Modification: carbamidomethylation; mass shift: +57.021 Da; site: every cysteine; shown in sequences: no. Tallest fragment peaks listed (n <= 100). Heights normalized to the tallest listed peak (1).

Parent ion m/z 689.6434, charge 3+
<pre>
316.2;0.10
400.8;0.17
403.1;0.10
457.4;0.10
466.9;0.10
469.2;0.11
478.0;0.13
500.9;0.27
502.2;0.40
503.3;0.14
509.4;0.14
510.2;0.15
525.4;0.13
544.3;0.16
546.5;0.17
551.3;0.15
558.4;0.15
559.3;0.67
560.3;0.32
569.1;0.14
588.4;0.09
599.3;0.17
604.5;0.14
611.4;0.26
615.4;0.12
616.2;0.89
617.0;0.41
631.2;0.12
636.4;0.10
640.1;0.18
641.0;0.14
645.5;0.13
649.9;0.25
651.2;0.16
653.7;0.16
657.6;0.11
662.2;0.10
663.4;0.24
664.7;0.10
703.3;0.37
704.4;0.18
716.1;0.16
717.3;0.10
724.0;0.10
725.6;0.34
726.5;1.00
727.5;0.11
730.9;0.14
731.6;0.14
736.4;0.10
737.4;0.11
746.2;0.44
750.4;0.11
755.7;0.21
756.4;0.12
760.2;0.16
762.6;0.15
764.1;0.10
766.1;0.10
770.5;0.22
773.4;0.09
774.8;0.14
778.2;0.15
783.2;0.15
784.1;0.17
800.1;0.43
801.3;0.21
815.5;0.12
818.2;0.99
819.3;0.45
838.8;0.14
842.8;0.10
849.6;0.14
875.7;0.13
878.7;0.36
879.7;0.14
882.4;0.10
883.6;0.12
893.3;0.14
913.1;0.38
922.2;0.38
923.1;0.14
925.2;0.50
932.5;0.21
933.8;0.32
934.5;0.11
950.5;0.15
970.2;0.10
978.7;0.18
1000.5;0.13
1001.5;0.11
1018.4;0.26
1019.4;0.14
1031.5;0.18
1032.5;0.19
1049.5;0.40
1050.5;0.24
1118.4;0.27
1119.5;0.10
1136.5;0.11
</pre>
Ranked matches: {"TVSQQSFDGVSLDSGGPDDR": 0.99}
Chemical formula: C84H131N25O36
Calculated mass: 2065.9189 Da
Error: -5.1 ppm
Share of listed intensity explained: 35%
Cleavages seen: 11 of 19
Organism: Mus musculus
Observed mass: 2065.908 Da
Peak identities:
502.2,y4
503.3,y4 M+1
525.4,b10 2+
544.3,b5
559.3,y5 or y11 2+
616.2,y6
631.2,b6
645.5,y13 2+
703.3,y7
704.4,y7 M+1
726.5,b14 2+
818.2,y8
819.3,y8 M+1
933.8,y18 2+
950.5,b9
1018.4,y10
1019.4,y10 M+1
1049.5,b10
1050.5,b10 M+1
1136.5,b11

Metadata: Species in the dataset: Mus musculus and Rattus norvegicus. Experimental condition: method: Orbitrap Elite, nanoLC-MS/MS, CID top-10, positive; genotype: wild type; treatment: affinity purification with anti-His-tag antibody. Proteins were digested with trypsin. Acquired with CID fragmentation. The fragment scans are low resolution (about ±0.5 m/z).